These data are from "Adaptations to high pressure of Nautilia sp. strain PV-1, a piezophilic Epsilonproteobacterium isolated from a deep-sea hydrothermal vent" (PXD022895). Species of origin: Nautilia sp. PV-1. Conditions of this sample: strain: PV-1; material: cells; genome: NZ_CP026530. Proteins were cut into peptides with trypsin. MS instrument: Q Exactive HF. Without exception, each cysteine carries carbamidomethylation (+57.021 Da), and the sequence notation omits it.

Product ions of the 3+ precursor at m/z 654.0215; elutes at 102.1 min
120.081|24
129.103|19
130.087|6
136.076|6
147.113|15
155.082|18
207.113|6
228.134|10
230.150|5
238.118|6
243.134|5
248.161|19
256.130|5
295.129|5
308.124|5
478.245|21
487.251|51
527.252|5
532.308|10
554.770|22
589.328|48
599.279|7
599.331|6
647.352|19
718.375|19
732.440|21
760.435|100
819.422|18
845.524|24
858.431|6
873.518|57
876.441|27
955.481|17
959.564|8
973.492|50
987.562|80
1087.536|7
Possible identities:
1. IREFTLINPGTEGGGAVTK, 99%
Calculated mass: 1959.0425 Da
Explained intensity: 91%
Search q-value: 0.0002
Protein match: Acyl-[acyl-carrier-protein]--UDP-N-acetylglucosamine O-acyltransferase (lpxA, B9L772)
Position in protein: 86-104
Precursor neutral mass: 1959.043 Da
Identified fragments: 147.113 [y(1)] | 248.161 [y(2)] | 532.308 [y(6)] | 589.328 [y(7)] | 718.375 [y(8)] | 819.422 [y(9)] | 876.441 [y(10)] | 973.492 [y(11)] | 487.251 [y(11)^2] | 1087.536 [y(12)] | 647.352 [b(5)] | 760.435 [b(6)] | 873.518 [b(7)] | 987.562 [b(8)] | 129.103 [y(1)-H2O] | 130.087 [y(1)-NH3] | 230.150 [y(2)-H2O] | 858.431 [y(10)-H2O] | 955.481 [y(11)-H2O] | 478.245 [y(11)-H2O^2] | 732.440 [a(6)] | 845.524 [a(7)] | 959.564 [a(8)] | 155.082 [int PG] | 228.134 [int IN] | 238.118 [int PGT-H2O] | 256.130 [int PGT] | 120.081 [F immonium]